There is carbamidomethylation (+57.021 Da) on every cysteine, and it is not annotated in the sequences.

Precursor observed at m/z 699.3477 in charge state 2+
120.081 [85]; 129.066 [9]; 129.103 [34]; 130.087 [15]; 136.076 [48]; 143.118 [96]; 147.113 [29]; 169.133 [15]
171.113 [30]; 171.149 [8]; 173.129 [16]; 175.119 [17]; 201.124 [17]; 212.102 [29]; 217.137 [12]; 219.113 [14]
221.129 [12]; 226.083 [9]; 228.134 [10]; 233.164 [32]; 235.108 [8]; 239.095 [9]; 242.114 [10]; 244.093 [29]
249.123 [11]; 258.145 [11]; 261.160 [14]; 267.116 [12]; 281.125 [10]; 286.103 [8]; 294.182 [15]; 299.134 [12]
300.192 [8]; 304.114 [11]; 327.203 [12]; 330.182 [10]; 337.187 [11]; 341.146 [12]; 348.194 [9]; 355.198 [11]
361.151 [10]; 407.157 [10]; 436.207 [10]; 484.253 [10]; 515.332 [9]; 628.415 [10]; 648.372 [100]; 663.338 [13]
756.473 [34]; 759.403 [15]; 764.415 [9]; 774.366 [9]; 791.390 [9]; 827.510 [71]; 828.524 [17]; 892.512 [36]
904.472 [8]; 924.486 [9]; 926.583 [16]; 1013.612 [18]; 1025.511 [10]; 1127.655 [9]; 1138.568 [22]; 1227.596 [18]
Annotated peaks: imm(F) = 120.081, y1-H2O+ = 129.103, y1-NH3+ = 130.087, a2+ = 143.118, y1+ = 147.113, b2+ = 171.113, PGS internal = 242.114, b3+ = 258.145, SDT-H2O internal = 286.103, y2+ = 294.182, SDT internal = 304.114, SIF-H2O internal = 330.182, SIF internal = 348.194, PGSI internal = 355.198, y6+ = 648.372, y7-H2O+ = 759.403, y8+ = 924.486, y11+ = 1227.596
Suggested sequence: AVSDTFEPGSIFK - very high, 99%
Modified residues: none
Formula: C64H96N14O21
Theoretical neutral mass: 1396.6874 Da
Explained intensity: 41%
Neutral mass: 1396.681 Da
Stretches of unproven order: A1-V2, D4-T5, F6-E7, P8-I11

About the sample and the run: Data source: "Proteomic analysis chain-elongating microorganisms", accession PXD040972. Proteins were subjected to digestion with trypsin. Instrument: Q Exactive; fragmentation: HCD.